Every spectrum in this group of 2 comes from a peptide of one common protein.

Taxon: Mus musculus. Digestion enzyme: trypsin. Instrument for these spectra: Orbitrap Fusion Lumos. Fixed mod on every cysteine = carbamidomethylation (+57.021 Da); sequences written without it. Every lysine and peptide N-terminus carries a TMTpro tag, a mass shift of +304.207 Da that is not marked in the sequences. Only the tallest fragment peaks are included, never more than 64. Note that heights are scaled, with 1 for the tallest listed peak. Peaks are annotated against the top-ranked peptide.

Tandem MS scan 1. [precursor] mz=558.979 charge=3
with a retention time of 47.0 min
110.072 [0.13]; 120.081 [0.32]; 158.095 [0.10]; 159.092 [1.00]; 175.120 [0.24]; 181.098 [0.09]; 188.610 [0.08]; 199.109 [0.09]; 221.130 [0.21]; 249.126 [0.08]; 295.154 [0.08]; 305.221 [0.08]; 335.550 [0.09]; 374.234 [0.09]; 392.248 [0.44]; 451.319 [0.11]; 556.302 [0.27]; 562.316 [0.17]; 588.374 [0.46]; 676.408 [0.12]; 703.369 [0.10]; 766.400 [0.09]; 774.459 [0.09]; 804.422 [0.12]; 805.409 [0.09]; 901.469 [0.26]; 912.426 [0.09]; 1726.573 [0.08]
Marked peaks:
- 175.120: y1
- 556.302: y4
- 703.369: y5
- 804.422: y6
- 901.469: y7
- 392.248: b1
- 588.374: b3
- 774.459: b4
- 158.095: y1-NH3
- 295.154: y2-NH3
- 181.098: int(PT-H2O)
- 199.109: int(PT)
- 221.130: int(TF-CO)
- 249.126: int(TF)
- 110.072: imm. H
- 120.081: imm. F
- 159.092: imm. W
Ranking:
  SPVWPTFPFHR (prob. 99%)

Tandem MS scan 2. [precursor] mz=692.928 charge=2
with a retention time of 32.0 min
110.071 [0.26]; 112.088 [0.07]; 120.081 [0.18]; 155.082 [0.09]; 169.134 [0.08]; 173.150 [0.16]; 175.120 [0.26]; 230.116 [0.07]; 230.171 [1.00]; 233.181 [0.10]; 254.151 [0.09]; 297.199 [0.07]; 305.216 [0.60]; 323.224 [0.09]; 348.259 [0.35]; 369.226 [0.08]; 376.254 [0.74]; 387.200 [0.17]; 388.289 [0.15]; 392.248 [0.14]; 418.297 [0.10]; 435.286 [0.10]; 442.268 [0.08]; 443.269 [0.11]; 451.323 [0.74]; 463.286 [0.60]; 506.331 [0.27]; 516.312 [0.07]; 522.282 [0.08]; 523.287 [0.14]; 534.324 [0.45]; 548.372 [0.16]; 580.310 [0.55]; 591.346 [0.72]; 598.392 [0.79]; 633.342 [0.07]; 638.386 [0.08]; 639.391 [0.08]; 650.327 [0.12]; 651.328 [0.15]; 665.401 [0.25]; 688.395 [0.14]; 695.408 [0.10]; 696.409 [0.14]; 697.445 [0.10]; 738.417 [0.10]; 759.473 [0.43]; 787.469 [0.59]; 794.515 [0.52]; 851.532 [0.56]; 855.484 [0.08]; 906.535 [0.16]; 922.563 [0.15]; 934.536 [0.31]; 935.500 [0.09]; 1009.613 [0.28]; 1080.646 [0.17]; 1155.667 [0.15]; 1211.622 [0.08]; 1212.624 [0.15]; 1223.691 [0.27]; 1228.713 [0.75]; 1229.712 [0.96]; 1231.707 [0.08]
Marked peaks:
- 451.323: y1
- 598.392: y2
- 794.515: y4
- 851.532: y5
- 1009.613: y7
- 376.254: b1
- 463.286: b2
- 534.324: b3
- 591.346: b4
- 688.395: b5
- 787.469: b6
- 934.536: b7
- 516.312: b3-H2O
- 348.259: a1
- 506.331: a3
- 759.473: a6
- 155.082: int(GP)
- 254.151: int(GPV)
- 120.081: imm. F
- 305.216: cleaved tag
Ranking:
  ASAGPVFK (prob. 99%)

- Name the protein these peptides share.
  Cold shock domain-containing protein C2 (Csdc2, Q91YQ3).

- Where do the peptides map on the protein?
  SPVWPTFPFHR (19-29), ASAGPVFK (64-71).

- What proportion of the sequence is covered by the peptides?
  The peptides cover 19 of the 154 residues, i.e. 12%.